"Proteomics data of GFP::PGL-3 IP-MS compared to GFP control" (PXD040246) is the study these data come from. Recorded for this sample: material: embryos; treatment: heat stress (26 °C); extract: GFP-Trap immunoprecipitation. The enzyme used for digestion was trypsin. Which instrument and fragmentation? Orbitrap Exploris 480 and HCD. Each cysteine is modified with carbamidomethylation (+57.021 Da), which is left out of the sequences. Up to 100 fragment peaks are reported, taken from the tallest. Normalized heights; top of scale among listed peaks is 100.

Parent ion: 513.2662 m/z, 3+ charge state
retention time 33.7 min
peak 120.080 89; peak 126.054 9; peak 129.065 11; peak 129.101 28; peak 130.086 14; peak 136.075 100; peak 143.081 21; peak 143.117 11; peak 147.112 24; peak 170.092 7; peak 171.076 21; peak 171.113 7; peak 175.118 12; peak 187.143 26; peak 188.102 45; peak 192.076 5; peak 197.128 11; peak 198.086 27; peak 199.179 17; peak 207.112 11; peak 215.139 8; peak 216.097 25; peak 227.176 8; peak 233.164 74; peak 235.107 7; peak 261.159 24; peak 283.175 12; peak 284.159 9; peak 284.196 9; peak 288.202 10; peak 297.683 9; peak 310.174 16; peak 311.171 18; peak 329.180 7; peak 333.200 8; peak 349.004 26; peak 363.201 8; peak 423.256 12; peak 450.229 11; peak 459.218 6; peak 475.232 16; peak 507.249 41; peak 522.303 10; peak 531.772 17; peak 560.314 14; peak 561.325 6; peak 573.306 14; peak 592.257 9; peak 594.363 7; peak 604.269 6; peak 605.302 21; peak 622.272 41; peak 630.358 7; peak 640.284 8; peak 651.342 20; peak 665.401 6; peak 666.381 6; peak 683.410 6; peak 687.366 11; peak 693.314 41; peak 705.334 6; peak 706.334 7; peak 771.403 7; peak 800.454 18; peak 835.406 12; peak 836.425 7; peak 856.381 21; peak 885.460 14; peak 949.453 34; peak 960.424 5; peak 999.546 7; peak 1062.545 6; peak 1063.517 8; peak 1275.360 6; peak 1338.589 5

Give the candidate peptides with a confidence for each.
NTIFINM(ox)QHLYK (0.99)

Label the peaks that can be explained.
  120.080 immonium F
  129.101 y1-H2O
  130.086 y1-NH3
  136.075 immonium Y
  147.112 y1
  188.102 a2
  198.086 b2-H2O
  216.097 b2
  310.174 y2
  311.171 b3-H2O
  329.180 b3
  423.256 y3
  459.218 b4-NH3
  475.232 y7++
  531.772 y8++
  560.314 y4
  573.306 y9-CH4SO++
  605.302 y9++
  835.406 y6
  949.453 y7
  1062.545 y8

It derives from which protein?
DNA replication licensing factor mcm-6 (mcm-6, P34647), residues 53 to 64.

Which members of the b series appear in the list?
b2 and b3.

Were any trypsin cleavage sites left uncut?
Missed cleavages: none.